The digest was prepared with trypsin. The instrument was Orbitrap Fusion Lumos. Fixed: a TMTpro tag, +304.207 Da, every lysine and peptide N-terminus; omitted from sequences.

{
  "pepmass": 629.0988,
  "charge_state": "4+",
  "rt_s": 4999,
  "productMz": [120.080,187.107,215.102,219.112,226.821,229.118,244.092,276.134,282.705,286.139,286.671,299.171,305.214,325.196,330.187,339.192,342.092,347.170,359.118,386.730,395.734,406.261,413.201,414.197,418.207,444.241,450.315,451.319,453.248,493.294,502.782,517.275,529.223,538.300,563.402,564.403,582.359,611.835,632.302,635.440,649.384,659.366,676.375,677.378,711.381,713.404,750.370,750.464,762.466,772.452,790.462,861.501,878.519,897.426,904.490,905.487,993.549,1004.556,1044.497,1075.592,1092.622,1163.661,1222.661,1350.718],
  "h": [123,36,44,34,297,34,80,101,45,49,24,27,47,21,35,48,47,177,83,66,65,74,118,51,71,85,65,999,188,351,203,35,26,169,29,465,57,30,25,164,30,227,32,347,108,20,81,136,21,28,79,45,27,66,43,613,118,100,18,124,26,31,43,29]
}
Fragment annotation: y1 +K 451.319, y2 +L 564.403, y2++ 282.705, y3 +A 635.440, y4 +D 750.464, y5 +Q 878.519, y6 +D 993.549, y7 +V 1092.622, y8 +A 1163.661, b1 +T 406.261, b2 +S 493.294, b4 +PS 677.378, b5 +I 790.462, b6 +D 905.487, b7 +V 1004.556, b8 +A 1075.592, b9 +F 1222.661, b10 +Q 1350.718, y5-NH3 861.501, y7-NH3++ 538.300, y10-NH3++ 711.381, b4-H2O 659.366, b5-H2O 772.452, a4 649.384, a5 762.466, DV-CO internal 187.107, DV internal 215.102, AF internal 219.112, ID internal 229.118, DQ internal 244.092, FQ internal 276.134, DVA internal 286.139, QAV internal 299.171, AFQ internal 347.170, DQD internal 359.118, PSID internal 413.201, QAVD internal 414.197, AFQA internal 418.207, immonium F 120.080, cleaved tag 305.214
Call: TSPSIDVAFQAVDQDALK
Confidence: high
Molecular formula: C99[13C]14H183N23[15N]4O36
Error: -0.4 ppm
Matched intensity: 77%
Measured neutral mass: 2512.366 Da